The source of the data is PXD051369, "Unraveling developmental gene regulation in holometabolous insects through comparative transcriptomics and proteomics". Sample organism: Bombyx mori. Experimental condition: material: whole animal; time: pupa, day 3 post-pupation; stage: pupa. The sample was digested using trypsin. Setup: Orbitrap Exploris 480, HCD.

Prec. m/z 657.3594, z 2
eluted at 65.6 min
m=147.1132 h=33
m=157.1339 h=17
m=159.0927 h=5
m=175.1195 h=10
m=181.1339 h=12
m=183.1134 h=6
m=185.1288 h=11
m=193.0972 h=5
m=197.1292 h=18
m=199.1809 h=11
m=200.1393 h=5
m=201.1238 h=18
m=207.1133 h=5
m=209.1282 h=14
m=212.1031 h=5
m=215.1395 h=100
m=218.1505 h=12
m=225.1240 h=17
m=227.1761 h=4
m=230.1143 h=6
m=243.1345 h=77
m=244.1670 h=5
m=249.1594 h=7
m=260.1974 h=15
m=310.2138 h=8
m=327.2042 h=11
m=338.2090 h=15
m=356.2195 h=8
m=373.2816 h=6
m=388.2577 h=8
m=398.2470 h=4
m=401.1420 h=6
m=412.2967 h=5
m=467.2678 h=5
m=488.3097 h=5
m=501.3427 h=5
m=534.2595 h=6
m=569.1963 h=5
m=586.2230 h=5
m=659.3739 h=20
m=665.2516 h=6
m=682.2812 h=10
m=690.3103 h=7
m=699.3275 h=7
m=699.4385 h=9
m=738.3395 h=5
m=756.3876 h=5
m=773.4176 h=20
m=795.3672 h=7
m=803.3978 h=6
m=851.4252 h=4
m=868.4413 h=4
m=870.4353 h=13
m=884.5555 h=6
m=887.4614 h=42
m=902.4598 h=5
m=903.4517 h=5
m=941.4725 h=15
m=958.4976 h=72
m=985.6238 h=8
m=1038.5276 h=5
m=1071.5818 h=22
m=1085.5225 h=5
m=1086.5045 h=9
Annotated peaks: 215.1395: a2 | 243.1345: b2 | 958.4976: y9 | 887.4614: y8 | 147.1132: y1 | 1071.5818: y10 | 773.4176: y7 | 659.3739: y6 | 225.1240: b2-H2O | 157.1339: int(IA-CO) | 941.4725: y9-NH3 | 338.2090: b3-H2O | 260.1974: y2 | 870.4353: y8-NH3 | 185.1288: int(IA) | 199.1809: int(LI-CO) | 356.2195: b3 | 401.1420: int(NGND) | 373.2816: y3 | 756.3876: y7-NH3 | 488.3097: y4 | 227.1761: int(LI)
ID: ELIANNGNDIIK, 0.99
Precursor mass error: +4.2 ppm | Matched intensity: 64% | Protein's organism: Bombyx mori | Measured neutral mass: 1312.704 Da